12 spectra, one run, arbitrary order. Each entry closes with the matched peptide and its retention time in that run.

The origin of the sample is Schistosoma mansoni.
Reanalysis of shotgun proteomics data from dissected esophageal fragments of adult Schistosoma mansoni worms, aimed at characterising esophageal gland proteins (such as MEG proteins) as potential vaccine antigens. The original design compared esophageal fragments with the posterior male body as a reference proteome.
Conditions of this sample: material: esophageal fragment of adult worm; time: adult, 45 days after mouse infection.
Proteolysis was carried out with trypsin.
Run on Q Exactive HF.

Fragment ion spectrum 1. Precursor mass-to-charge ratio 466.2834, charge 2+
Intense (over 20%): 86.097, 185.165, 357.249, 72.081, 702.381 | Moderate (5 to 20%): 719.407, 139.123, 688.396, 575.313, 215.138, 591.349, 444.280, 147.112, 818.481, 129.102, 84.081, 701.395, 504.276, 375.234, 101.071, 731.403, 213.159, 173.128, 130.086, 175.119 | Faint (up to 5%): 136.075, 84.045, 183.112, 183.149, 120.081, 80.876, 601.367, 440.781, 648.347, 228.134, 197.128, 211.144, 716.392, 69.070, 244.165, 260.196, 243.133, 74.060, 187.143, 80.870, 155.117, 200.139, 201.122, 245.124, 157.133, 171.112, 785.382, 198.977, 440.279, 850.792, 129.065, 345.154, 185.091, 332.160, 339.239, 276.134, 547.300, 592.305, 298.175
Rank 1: IVQFSPLK
ID confidence: firm
What each peak is: V immonium = 72.081; Q-NH3 immonium = 84.045; K-NH3 immonium = 84.081; L/I immonium = 86.097; Q immonium = 101.071; F immonium = 120.081; y1-H2O = 129.102; y1-NH3 = 130.086; y1 = 147.112; int. PL-CO = 183.149; int. SP = 185.091; a2 = 185.165; int. VQ-CO = 200.139; int. PL = 211.144; b2 = 213.159; int. VQ = 228.134; y2 = 260.196; int. QF = 276.134; int. SPL = 298.175; int. FSP = 332.160; y3-H2O = 339.239; y3 = 357.249; y4 = 444.280; b5 = 575.313; y5 = 591.349; y6-H2O = 701.395; y6-NH3 = 702.381; y6 = 719.407; y7 = 818.481
Eluted at 45.9 min

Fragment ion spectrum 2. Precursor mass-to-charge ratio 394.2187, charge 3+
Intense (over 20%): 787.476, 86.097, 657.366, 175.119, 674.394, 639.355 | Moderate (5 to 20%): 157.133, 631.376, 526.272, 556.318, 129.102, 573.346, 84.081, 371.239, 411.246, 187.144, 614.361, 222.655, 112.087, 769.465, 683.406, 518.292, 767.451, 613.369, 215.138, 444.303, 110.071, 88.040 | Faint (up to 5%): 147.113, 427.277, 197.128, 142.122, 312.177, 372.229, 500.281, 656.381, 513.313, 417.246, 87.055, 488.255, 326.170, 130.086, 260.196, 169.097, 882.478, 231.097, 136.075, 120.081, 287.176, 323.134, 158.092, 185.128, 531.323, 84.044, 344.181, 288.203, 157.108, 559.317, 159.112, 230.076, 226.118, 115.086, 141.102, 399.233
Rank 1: ALNDKLDVHR
ID confidence: firm
What each peak is: K-NH3 immonium = 84.081; L/I immonium = 86.097; N immonium = 87.055; D immonium = 88.040; H immonium = 110.071; R-NH3 immonium = 112.087; y1-H2O = 157.108; a2 = 157.133; y1-NH3 = 158.092; y1 = 175.119; b2 = 185.128; y2 = 312.177; y3 = 411.246; y4 = 526.272; y5 = 639.355; y6 = 767.451; y7 = 882.478
Eluted at 26.1 min

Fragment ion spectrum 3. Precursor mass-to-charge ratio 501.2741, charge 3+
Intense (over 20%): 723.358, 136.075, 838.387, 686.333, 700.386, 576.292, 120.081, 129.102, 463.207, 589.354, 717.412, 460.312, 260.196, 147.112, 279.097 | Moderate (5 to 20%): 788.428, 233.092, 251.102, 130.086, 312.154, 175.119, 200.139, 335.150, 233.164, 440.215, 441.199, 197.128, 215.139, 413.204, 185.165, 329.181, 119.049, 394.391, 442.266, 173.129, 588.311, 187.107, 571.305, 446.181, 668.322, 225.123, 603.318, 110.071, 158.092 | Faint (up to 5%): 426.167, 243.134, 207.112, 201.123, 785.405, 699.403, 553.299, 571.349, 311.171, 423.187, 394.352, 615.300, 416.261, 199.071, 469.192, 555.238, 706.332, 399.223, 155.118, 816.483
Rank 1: AKELEDVQESLLK
ID confidence: firm
What each peak is: y1-H2O = 129.102; y1-NH3 = 130.086; y1 = 147.112; b2 = 200.139; y2 = 260.196; b3-H2O = 311.171; b3-NH3 = 312.154; b3 = 329.181; b4 = 442.266; y4 = 460.312; b5-H2O = 553.299; b5 = 571.305; y5-H2O = 571.349; y5 = 589.354; b6-H2O = 668.322; b6 = 686.333; y6-H2O = 699.403; y6-NH3 = 700.386; y6 = 717.412; b7 = 785.405; y7 = 816.483
Probably mixed in: YDFLQC[+57.0215]R, 2+, precursor 501.23. Ions: y1 = 175.119; b2 = 279.097; y2 = 335.150; b3 = 426.167; y3 = 463.207; y4 = 576.292; y5 = 723.358; y6 = 838.387
Eluted at 46.2 min

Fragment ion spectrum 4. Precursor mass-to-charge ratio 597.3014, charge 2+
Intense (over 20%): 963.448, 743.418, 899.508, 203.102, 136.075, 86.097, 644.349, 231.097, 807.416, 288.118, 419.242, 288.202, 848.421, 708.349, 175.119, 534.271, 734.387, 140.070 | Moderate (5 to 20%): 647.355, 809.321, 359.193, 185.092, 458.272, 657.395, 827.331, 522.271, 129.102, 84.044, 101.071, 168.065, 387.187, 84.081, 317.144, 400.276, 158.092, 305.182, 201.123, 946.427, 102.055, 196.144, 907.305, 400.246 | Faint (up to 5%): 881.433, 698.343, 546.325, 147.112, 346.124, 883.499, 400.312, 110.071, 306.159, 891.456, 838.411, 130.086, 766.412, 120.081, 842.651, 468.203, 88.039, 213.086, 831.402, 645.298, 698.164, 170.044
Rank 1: TEGVVWVM[+15.9949]TR
ID confidence: firm
What each peak is: E-H2O immonium = 84.044; E immonium = 102.055; y1-NH3 = 158.092; y1 = 175.119; a2 = 203.102; b2-H2O = 213.086; b2 = 231.097; b3 = 288.118; a4 = 359.193; b4 = 387.187; y4-CH4SO = 458.272; y4 = 522.271; y5-CH4SO = 644.349; y5 = 708.349; y6-CH4SO = 743.418; y6 = 807.416; y8-CH4SO = 899.508
Probably mixed in: TEDNSLDLMR, 2+, precursor 597.28. Ions: y2 = 306.159; b3 = 346.124; y3 = 419.242; y4 = 534.271; y5 = 647.355; y6 = 734.387
Eluted at 44.4 min

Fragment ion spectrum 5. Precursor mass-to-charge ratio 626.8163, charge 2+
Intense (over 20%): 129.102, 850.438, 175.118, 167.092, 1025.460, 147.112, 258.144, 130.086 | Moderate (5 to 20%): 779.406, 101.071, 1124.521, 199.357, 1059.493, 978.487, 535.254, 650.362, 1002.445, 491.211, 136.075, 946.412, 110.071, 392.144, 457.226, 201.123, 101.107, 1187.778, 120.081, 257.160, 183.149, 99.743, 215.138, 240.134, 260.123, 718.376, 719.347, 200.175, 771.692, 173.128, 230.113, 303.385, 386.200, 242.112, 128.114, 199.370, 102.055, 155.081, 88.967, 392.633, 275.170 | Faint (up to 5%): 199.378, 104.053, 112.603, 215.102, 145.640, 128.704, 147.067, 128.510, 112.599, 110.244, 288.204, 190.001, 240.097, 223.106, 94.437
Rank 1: KVDEFVMEQK
ID confidence: firm
What each peak is: Q immonium = 101.071; a1 = 101.107; E immonium = 102.055; M immonium = 104.053; F immonium = 120.081; y1-H2O = 129.102; y1-NH3 = 130.086; y1 = 147.112; a2 = 200.175; y2-H2O = 257.160; y2-NH3 = 258.144; y2 = 275.170; y3-H2O = 386.200; int. DEF = 392.144; int. VDEF = 491.211; y4 = 535.254; b6 = 718.376; y8 = 1025.460; y9 = 1124.521
Eluted at 33.7 min

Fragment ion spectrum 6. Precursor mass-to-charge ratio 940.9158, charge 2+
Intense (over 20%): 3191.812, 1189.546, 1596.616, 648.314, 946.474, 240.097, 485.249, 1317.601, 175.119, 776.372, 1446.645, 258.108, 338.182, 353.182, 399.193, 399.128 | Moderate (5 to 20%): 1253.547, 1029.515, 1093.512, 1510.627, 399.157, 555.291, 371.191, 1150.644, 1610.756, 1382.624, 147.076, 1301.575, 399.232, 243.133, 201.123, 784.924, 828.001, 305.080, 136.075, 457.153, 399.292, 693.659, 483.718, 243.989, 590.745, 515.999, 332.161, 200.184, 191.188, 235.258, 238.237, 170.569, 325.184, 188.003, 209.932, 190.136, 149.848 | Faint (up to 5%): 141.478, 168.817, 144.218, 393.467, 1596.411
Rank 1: EQLEQC[+57.0215]M[+15.9949]GLQYFYR
ID confidence: firm
What each peak is: Y immonium = 136.075; y1 = 175.119; b2-H2O = 240.097; b2 = 258.108; y2 = 338.182; b3-H2O = 353.182; b3 = 371.191; y3 = 485.249; y4 = 648.314; y5 = 776.372; y7 = 946.474; y8-CH4SO = 1029.515; y8 = 1093.512; y9-CH4SO = 1189.546; y9 = 1253.547; y10-CH4SO = 1317.601; y11-CH4SO = 1446.645; y11 = 1510.627
Eluted at 57.2 min

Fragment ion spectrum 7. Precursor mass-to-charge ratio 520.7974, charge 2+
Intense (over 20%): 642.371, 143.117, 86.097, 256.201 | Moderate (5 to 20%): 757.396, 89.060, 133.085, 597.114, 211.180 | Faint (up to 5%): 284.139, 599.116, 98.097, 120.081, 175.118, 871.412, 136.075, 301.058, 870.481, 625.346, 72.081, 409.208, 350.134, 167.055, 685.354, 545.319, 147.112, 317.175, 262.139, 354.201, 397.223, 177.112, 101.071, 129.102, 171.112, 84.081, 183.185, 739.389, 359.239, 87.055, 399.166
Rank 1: GLLWHVSTK
ID confidence: good
What each peak is: V immonium = 72.081; K-NH3 immonium = 84.081; L/I immonium = 86.097; y1-H2O = 129.102; a2 = 143.117; y1 = 147.112; b2 = 171.112; a3 = 256.201; b7++ = 397.223; y6-H2O = 739.389; y6 = 757.396; y7 = 870.481
Eluted at 58.9 min

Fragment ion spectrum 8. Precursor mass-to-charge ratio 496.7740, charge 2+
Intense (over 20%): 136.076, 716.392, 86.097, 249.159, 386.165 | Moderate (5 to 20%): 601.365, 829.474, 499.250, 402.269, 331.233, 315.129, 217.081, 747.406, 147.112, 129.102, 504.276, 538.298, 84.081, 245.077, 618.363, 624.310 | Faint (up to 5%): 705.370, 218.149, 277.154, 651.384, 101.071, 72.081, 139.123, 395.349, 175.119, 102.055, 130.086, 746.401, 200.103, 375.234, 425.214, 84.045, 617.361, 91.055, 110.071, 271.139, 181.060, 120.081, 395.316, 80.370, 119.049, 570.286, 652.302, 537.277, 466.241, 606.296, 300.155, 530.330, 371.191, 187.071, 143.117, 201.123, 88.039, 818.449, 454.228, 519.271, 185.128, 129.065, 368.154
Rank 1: YLDAQALAK
ID confidence: firm
What each peak is: Q-NH3 immonium = 84.045; K-NH3 immonium = 84.081; L/I immonium = 86.097; D immonium = 88.039; Q immonium = 101.071; y1-H2O = 129.102; y1-NH3 = 130.086; Y immonium = 136.076; y1 = 147.112; int. AL = 185.128; int. DA = 187.071; int. AQ = 200.103; y2-NH3 = 201.123; y2 = 218.149; a2 = 249.159; int. AQA = 271.139; b2 = 277.154; int. LDA = 300.155; int. DAQ = 315.129; y3 = 331.233; int. DAQA = 386.165; y4 = 402.269; y5 = 530.330; y6 = 601.365; y7 = 716.392; y8 = 829.474
Probably mixed in: DEELESLR, 2+, precursor 495.74. Ions: y1 = 175.119; b2 = 245.077; y3 = 375.234; y4 = 504.276; y5 = 617.361; y6 = 746.401
Eluted at 38.9 min

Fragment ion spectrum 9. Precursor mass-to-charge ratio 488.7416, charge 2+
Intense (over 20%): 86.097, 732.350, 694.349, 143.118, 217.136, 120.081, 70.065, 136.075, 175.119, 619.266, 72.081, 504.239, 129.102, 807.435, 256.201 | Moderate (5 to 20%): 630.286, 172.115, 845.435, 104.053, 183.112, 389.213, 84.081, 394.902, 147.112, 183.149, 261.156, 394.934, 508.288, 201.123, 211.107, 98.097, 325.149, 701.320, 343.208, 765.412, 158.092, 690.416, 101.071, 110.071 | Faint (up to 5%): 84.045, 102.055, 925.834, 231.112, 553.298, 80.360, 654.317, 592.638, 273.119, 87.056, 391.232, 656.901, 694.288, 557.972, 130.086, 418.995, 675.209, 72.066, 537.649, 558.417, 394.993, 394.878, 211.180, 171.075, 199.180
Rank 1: MLLDDVDR
ID confidence: firm
What each peak is: V immonium = 72.081; L/I immonium = 86.097; M immonium = 104.053; y1-NH3 = 158.092; y1 = 175.119; a2 = 217.136; y2-NH3 = 273.119; y3 = 389.213; y4 = 504.239; y5 = 619.266; y6 = 732.350; y7 = 845.435
Eluted at 46.8 min

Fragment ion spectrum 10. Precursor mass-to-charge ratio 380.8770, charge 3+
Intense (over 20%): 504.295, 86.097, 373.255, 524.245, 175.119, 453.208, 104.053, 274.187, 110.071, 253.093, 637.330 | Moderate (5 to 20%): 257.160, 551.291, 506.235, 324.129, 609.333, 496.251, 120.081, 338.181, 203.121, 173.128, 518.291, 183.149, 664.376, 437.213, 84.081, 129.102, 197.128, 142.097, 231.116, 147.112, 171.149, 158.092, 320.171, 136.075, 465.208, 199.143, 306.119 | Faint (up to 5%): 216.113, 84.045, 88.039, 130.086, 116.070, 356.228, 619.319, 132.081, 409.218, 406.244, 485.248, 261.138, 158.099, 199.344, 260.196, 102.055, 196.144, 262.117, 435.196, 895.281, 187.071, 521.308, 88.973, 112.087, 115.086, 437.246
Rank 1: SLHDAIMVVR
ID confidence: firm
What each peak is: L/I immonium = 86.097; D immonium = 88.039; M immonium = 104.053; H immonium = 110.071; R-NH3 immonium = 112.087; y1-NH3 = 158.092; int. VV-CO = 171.149; a2 = 173.128; y1 = 175.119; int. DA = 187.071; int. VV = 199.143; int. MV-CO = 203.121; int. MV = 231.116; int. HD = 253.093; y2-NH3 = 257.160; y2 = 274.187; b3-H2O = 320.171; int. HDA = 324.129; b3 = 338.181; y3-NH3 = 356.228; y3 = 373.255; b4-H2O = 435.196; int. LHDA = 437.213; b4 = 453.208; a5 = 496.251; y4 = 504.295; b5-H2O = 506.235; y9-H2O++ = 518.291; b5 = 524.245; a6 = 609.333; b6-H2O = 619.319; b6 = 637.330
Eluted at 42.2 min

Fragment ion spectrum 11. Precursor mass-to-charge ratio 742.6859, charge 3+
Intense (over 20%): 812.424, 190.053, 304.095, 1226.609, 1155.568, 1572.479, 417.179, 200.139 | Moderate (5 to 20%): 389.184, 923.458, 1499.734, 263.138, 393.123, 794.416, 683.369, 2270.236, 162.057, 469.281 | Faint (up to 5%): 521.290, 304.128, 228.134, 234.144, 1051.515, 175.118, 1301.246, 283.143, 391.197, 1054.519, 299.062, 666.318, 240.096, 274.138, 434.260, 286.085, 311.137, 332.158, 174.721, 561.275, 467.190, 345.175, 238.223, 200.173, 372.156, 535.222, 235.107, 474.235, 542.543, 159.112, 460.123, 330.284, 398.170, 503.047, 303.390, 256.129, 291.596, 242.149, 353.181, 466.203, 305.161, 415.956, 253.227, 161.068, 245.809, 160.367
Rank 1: [+42.0106]-M[+15.9949]NLYFSSVASQQPGHSSLSK
ID confidence: firm
What each peak is: a1 = 162.057; b1 = 190.053; int. NL-CO = 200.139; int. NL = 228.134; y2 = 234.144; int. FS = 235.107; b2-CH4SO = 240.096; int. SSV-H2O = 256.129; int. SSV = 274.138; int. YF-CO = 283.143; b2-H2O = 286.085; b2 = 304.095; int. YF = 311.137; int. SSVA = 345.175; b3-CH4SO = 353.181; a3 = 389.184; int. NLY = 391.197; int. YFS = 398.170; b3 = 417.179; y4 = 434.260; int. PGHSS = 466.203; y5 = 521.290; y8-H2O = 794.416; y8 = 812.424; y9-NH3 = 923.458; y10-NH3 = 1051.515; y11 = 1155.568; y12 = 1226.609; y15 = 1499.734
Eluted at 54.3 min

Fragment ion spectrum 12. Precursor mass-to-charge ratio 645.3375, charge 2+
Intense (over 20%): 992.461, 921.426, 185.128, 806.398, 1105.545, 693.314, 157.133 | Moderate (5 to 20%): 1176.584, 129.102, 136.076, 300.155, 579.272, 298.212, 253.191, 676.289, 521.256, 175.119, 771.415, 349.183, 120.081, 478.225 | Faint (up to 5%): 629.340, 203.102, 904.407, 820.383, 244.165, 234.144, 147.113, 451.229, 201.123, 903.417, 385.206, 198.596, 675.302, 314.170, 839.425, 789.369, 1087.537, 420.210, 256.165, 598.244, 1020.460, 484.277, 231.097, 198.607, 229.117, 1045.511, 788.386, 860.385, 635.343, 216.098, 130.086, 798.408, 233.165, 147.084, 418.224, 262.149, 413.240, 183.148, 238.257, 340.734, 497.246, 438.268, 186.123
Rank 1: IALADLNTESSR
ID confidence: firm
What each peak is: a2 = 157.133; y1 = 175.119; b2 = 185.128; int. DL-CO = 201.123; int. TE-CO = 203.102; int. NT = 216.098; int. DL = 229.117; int. TE = 231.097; int. ALA = 256.165; y2 = 262.149; b3 = 298.212; int. LAD = 300.155; y3 = 349.183; int. LADL = 413.240; y4 = 478.225; b5 = 484.277; y5 = 579.272; y6-H2O = 675.302; y6-NH3 = 676.289; y6 = 693.314; y7-H2O = 788.386; y7-NH3 = 789.369; y7 = 806.398; y8-H2O = 903.417; y8-NH3 = 904.407; y8 = 921.426; y9 = 992.461; y10-H2O = 1087.537; y10 = 1105.545; y11 = 1176.584
Eluted at 45.4 min